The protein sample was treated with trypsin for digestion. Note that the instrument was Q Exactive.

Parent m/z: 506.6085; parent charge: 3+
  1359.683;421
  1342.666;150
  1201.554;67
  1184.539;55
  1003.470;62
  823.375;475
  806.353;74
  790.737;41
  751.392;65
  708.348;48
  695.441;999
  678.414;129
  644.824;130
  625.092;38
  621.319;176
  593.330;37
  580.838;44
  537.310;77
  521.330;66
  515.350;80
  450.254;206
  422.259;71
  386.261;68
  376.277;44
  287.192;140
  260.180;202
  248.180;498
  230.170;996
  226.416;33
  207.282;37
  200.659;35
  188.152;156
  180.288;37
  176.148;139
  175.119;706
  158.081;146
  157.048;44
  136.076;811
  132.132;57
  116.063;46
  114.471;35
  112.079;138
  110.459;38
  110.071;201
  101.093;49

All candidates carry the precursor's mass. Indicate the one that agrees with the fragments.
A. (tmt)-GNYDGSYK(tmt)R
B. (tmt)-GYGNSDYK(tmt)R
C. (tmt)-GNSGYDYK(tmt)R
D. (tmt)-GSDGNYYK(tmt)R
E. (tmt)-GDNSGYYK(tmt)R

B = (tmt)-GYGNSDYK(tmt)R.

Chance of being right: 98%
Labelled peaks: 136.076 [imm(Y)]; 175.119 [y1]; 230.170 [intact tag]; 287.192 [b1]; 422.259 [a2]; 450.254 [b2]; 515.350 [y2-NH3]; 521.330 [int(YK(tmt))]; 621.319 [b4]; 678.414 [y3-NH3]; 695.441 [y3]; 708.348 [b5]; 806.353 [b6-NH3]; 823.375 [b6]